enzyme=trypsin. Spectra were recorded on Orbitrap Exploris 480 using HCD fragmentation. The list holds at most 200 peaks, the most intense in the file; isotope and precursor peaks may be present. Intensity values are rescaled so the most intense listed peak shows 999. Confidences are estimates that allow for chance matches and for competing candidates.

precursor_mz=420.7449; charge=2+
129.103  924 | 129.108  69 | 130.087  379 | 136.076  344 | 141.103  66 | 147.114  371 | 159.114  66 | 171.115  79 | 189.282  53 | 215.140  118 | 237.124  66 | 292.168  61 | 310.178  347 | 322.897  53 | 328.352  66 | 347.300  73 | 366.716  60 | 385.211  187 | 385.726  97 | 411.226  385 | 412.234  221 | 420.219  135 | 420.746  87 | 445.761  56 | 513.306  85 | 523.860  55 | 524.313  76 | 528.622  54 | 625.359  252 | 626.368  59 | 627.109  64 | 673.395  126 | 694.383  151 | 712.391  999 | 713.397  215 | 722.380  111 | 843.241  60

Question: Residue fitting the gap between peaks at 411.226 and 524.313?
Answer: Here the gap is 113.087, a match for leucine or isoleucine (L/I) with its residue mass of 113.084.

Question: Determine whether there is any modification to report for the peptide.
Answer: None to report.

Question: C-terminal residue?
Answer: Lysine, K.

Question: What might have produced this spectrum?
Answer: KSTLTYK
Confidence: 0.99

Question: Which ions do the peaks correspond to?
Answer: 712.391 [y_6] | 129.103 [y_1-H2O] | 411.226 [y_3] | 130.087 [y_1-NH3] | 147.114 [y_1] | 310.178 [y_2] | 136.076 [imm. Y] | 625.359 [y_5] | 412.234 [prec-NH3^2] | 713.397 [y_6 M+1] | 694.383 [b_6] | 215.140 [int TL] | 420.746 [prec^2] | 513.306 [b_5-H2O] | 524.313 [y_4] | 292.168 [y_2-H2O]

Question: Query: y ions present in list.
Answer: y1, y2, y3, y4, y5 and y6.

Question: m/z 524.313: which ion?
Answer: Assignment for m/z 524.313: y_4, i.e. the last 4 residues (LTYK), charge 1+.

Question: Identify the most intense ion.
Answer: m/z 712.391 is assigned as y_6, that is, the last 6 residues (STLTYK), charge 1+.

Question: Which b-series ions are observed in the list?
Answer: b6.